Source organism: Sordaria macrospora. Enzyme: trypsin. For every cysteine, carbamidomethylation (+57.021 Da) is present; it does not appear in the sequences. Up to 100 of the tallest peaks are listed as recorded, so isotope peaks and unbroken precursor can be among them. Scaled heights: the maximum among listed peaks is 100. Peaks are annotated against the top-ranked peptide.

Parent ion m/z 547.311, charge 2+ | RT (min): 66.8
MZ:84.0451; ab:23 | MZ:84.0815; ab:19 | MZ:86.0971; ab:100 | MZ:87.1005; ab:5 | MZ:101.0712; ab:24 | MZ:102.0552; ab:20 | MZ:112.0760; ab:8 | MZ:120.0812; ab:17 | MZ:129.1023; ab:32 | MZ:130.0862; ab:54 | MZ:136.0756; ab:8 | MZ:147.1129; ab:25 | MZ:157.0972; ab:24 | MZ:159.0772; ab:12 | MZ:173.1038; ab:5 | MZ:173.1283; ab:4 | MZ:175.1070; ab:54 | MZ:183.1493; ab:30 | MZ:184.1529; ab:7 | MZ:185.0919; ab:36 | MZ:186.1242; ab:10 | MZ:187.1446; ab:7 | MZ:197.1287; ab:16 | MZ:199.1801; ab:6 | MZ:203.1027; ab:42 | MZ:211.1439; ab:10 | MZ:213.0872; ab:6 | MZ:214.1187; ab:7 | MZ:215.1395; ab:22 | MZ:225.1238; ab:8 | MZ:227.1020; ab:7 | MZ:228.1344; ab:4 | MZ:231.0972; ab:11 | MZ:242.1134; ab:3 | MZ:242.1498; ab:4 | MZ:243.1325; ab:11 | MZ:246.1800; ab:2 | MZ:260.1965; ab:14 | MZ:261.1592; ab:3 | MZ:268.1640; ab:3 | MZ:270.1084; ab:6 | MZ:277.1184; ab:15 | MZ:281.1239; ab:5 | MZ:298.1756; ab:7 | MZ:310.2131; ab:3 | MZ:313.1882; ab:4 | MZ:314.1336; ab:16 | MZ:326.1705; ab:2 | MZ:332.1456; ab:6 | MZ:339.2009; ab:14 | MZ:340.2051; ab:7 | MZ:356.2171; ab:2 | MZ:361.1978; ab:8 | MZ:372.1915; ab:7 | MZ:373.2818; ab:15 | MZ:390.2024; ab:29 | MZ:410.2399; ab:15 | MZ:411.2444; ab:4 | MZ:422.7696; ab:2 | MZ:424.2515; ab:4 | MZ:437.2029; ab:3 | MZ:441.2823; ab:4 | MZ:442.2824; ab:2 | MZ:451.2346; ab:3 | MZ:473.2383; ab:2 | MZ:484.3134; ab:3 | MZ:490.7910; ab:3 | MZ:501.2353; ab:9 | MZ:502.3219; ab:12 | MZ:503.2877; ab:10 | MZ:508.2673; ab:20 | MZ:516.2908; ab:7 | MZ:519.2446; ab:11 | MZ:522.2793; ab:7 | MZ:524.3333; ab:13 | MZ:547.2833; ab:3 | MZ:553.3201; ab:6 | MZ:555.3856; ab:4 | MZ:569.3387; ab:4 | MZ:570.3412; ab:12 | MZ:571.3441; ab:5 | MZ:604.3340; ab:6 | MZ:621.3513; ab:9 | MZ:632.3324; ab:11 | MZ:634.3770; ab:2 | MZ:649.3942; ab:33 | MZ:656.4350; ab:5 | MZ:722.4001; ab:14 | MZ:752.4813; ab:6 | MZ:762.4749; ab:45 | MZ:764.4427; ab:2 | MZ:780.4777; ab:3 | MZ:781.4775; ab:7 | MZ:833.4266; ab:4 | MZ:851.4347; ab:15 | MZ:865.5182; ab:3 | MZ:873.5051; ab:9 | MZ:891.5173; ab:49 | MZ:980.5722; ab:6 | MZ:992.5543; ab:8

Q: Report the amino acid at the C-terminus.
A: Lysine (K).

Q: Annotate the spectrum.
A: 84.0451: imm(E-H2O); 84.0815: imm(K-NH3); 86.0971: imm(L/I); 87.1005: imm(L/I) isotope; 102.0552: imm(E); 120.0812: imm(F); 129.1023: y1-H2O+; 130.0862: y1-NH3+; 147.1129: y1+; 175.1070: a2+; 185.0919: b2-H2O+; 203.1027: b2+; 213.0872: int TE-H2O; 215.1395: int EL-CO; 225.1238: int EL-H2O; 231.0972: int TE; 243.1325: int EL; 260.1965: y2+; 261.1592: int LF; 277.1184: int FE; 314.1336: b3-H2O+; 332.1456: b3+; 356.2171: int ELI; 372.1915: int ELF-H2O; 373.2818: y3+; 390.2024: int ELF; 484.3134: y4-H2O+; 502.3219: y4+; 503.2877: int LFEL; 519.2446: int ELFE; 649.3942: y5+; 762.4749: y6+; 873.5051: y7-H2O+; 891.5173: y7+

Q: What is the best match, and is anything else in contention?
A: TTELFELIK
Certainty: secure, 99%

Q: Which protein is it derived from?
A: Probable quinone oxidoreductase (SMACR_01165, A0A8S8ZBI7), residues 292 to 300.

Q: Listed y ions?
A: y1, y2, y3, y4, y5, y6 and y7.

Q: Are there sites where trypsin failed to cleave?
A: Missed cleavages: none.

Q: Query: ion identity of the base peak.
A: The ion at m/z 86.0971 is imm(L/I), corresponding to the immonium ion of leucine or isoleucine.